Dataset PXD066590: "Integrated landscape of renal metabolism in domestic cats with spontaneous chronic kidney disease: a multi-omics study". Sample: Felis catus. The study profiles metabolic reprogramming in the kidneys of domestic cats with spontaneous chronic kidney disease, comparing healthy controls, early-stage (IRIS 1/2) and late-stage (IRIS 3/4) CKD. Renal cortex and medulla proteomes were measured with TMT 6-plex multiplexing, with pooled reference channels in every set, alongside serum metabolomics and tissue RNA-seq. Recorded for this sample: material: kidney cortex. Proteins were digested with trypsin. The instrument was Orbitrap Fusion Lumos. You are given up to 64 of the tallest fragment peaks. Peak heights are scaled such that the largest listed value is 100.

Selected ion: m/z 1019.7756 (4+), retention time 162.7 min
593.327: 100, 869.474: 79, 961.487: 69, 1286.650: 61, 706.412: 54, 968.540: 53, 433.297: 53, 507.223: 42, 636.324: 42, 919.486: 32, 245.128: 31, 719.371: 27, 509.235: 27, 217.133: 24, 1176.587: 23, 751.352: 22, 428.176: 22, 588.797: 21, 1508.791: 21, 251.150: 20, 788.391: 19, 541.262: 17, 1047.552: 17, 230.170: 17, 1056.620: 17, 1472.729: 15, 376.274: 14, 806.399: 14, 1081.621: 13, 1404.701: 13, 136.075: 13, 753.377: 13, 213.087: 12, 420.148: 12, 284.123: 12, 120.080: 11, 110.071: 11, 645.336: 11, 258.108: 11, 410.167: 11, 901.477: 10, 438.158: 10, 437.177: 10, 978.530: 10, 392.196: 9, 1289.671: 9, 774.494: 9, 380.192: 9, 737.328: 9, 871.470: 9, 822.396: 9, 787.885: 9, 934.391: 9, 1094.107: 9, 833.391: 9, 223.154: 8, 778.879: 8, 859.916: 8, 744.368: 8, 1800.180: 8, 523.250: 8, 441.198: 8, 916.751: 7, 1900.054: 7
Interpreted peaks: 376.274 y(1); 433.297 y(2); 593.327 y(3); 706.412 y(4); 869.474 y(5); 968.540 y(6); 1081.621 y(7); 1508.791 y(11); 251.150 b(2); 380.192 b(3); 509.235 b(4); 719.371 b(6); 806.399 b(7); 919.486 b(8); 1047.552 b(9); 1176.587 b(10); 588.797 b(10)^2; 1289.671 b(11); 645.336 b(11)^2; 1404.701 b(12); 753.377 b(13)^2; 788.391 b(7)-H2O; 901.477 b(8)-H2O; 744.368 b(13)-H2O^2; 787.885 b(14)-H2O^2; 859.916 b(16)-H2O^2; 223.154 a(2); 213.087 internal DP; 217.133 internal PF-CO; 245.128 internal PF; 258.108 internal QE; 392.196 internal PFF; 410.167 internal FFD; 428.176 internal PDTN; 507.223 internal PFFD; 541.262 internal PDTNI; 110.071 H immonium; 120.080 F immonium; 136.075 Y immonium; 230.170 cleaved tag
First choice: HLEEPLSLQELDTSSGVLLPFFDPDTNIVYLC(+57.02)GK(+229.16)
Probability correct: 99%
Modifications: carbamidomethylation on C32 and a TMT 6/10/11-plex tag on K34 | Error: +0.7 ppm | Share of listed intensity explained: 70% | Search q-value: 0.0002 | Observed mass: 4075.073 Da | Order not shown by the fragments: H1-L2, P5-L6, S14-D23, P24-N27